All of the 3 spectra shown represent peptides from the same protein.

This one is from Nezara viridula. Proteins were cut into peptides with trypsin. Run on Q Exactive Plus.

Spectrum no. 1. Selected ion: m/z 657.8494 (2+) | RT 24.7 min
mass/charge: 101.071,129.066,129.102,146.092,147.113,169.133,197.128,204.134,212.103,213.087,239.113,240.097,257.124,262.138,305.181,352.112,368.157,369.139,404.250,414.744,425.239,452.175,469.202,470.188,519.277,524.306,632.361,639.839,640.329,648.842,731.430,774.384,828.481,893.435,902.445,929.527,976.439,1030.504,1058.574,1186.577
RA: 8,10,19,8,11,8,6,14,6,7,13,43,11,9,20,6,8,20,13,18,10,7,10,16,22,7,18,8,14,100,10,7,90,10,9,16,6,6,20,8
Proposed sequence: QQETPVIDVTGK (confidence 0.99)
Assignments: 101.071 a1+, 129.102 y1-H2O+, 147.113 y1+, 169.133 int(PV-CO), 197.128 int(PV), 204.134 y2+, 239.113 b2-H2O+, 240.097 b2-NH3+, 257.124 b2+, 305.181 y3+, 368.157 b3-H2O+, 369.139 b3-NH3+, 404.250 y4+, 414.744 y8++, 425.239 int(PVID), 469.202 b4-H2O+, 470.188 b4-NH3+, 519.277 y5+, 524.306 int(PVIDV), 632.361 y6+, 648.842 p-H2O++, 731.430 y7+, 828.481 y8+, 893.435 b8-H2O+, 929.527 y9+, 1058.574 y10+

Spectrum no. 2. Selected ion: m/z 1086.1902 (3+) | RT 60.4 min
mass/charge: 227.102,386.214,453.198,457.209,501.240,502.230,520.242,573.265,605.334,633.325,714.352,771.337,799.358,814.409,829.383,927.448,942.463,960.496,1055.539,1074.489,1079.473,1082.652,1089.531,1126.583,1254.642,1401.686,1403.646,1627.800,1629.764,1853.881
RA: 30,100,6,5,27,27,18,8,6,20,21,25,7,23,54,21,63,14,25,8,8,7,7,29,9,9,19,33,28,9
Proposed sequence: ALGYDLPMVEEGQPEPEFQAILDNVDPNR (confidence 0.99)
Assignments: 227.102 int(PE), 386.214 y3+, 453.198 int(PEPE), 457.209 int(DLPM), 501.240 y4+, 502.230 b5-H2O+, 520.242 b5+, 573.265 int(PEFQA), 633.325 b6+, 714.352 y6+, 814.409 y14++, 829.383 y7+, 927.448 y16++, 942.463 y8+, 960.496 b9+, 1055.539 y9+, 1089.531 b10+, 1126.583 y10+, 1254.642 y11+, 1401.686 y12+, 1403.646 b13+, 1627.800 y14+, 1629.764 b15+, 1853.881 y16+

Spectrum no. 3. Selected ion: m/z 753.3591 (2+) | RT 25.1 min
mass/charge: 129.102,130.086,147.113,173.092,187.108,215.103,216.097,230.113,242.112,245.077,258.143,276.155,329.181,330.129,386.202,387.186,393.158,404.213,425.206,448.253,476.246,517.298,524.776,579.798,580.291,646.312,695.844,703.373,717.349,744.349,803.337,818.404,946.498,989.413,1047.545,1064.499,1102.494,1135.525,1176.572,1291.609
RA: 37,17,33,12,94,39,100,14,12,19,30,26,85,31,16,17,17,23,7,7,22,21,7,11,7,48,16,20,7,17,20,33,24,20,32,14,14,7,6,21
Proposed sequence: DVDETKDWIQEK (confidence 0.99)
Assignments: 129.102 y1-H2O+, 130.086 y1-NH3+, 147.113 y1+, 187.108 a2+, 215.103 b2+, 245.077 int(DE), 258.143 y2-H2O+, 276.155 y2+, 330.129 b3+, 386.202 y3-H2O+, 387.186 y3-NH3+, 404.213 y3+, 517.298 y4+, 579.798 y9-H2O++, 646.312 y10++, 695.844 y11++, 703.373 y5+, 744.349 p-H2O++, 803.337 b7+, 818.404 y6+, 946.498 y7+, 989.413 b8+, 1047.545 y8+, 1102.494 b9+, 1291.609 y10+

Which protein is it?
Spectrin alpha chain (NEZAVI_LOCUS11186, A0A9P0HHY6).